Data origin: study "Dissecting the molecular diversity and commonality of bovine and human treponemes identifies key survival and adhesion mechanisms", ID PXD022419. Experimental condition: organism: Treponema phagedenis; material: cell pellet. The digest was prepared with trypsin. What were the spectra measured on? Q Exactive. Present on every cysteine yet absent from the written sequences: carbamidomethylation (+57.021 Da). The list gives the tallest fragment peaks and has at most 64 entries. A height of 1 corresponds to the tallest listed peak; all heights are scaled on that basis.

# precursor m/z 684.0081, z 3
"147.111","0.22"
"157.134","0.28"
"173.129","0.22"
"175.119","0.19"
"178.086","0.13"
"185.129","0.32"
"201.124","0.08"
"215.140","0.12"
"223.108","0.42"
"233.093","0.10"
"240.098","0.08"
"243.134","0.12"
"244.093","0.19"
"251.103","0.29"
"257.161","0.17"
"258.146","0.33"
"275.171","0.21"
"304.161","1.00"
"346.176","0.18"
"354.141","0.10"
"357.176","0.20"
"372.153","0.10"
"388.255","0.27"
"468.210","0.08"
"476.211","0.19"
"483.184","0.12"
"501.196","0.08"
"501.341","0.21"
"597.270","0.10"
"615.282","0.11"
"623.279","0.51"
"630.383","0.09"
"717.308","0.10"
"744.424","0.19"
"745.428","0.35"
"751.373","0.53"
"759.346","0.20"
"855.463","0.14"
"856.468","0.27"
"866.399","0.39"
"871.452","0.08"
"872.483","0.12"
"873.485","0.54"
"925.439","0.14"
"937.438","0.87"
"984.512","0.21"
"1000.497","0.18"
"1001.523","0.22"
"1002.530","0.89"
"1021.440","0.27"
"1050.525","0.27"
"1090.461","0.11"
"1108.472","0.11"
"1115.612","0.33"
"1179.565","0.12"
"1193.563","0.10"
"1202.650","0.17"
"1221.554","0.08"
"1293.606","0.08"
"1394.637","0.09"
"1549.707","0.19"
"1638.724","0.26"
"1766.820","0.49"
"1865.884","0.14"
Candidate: ALVKDETNEIADKFGDER
Reliability: 0.99
Competing matches: nothing close
Mods: none
Monoisotopic mass: 2049.0015 Da
Error: +0.5 ppm
Share of listed intensity explained: 41%
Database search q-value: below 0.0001
Source protein: DNA gyrase subunit A (gyrA, A0A0B7GWI4)
Neutral mass: 2049.002 Da
Ions assigned:
"147.111","0.22" = ?
"157.134","0.28" = a2
"173.129","0.22" = ?
"175.119","0.19" = y1
"178.086","0.13" = ?
"185.129","0.32" = b2
"201.124","0.08" = ?
"215.140","0.12" = ?
"223.108","0.42" = ?
"233.093","0.10" = ?
"240.098","0.08" = ?
"243.134","0.12" = ?
"244.093","0.19" = ?
"251.103","0.29" = ?
"257.161","0.17" = ?
"258.146","0.33" = ?
"275.171","0.21" = ?
"304.161","1.00" = y2
"346.176","0.18" = ?
"354.141","0.10" = ?
"357.176","0.20" = int NEI
"372.153","0.10" = ?
"388.255","0.27" = ?
"468.210","0.08" = ?
"476.211","0.19" = y4
"483.184","0.12" = ?
"501.196","0.08" = ?
"501.341","0.21" = ?
"597.270","0.10" = ?
"615.282","0.11" = ?
"623.279","0.51" = y5
"630.383","0.09" = ?
"717.308","0.10" = ?
"744.424","0.19" = ?
"745.428","0.35" = ?
"751.373","0.53" = y6
"759.346","0.20" = ?
"855.463","0.14" = ?
"856.468","0.27" = ?
"866.399","0.39" = y7
"871.452","0.08" = b8
"872.483","0.12" = ?
"873.485","0.54" = ?
"925.439","0.14" = ?
"937.438","0.87" = y8
"984.512","0.21" = ?
"1000.497","0.18" = b9
"1001.523","0.22" = ?
"1002.530","0.89" = ?
"1021.440","0.27" = ?
"1050.525","0.27" = y9
"1090.461","0.11" = ?
"1108.472","0.11" = ?
"1115.612","0.33" = ?
"1179.565","0.12" = y10
"1193.563","0.10" = ?
"1202.650","0.17" = ?
"1221.554","0.08" = ?
"1293.606","0.08" = y11
"1394.637","0.09" = ?
"1549.707","0.19" = ?
"1638.724","0.26" = y14
"1766.820","0.49" = y15
"1865.884","0.14" = y16
Probable second peptide in the scan: YSIEQNELIQK, 2+, precursor 682.86. Ions: y1 147.11, b2 251.10, y2 275.17, y3 388.26, y4 501.34, y5 630.38, y6 744.42, y7 872.48, y8 1001.52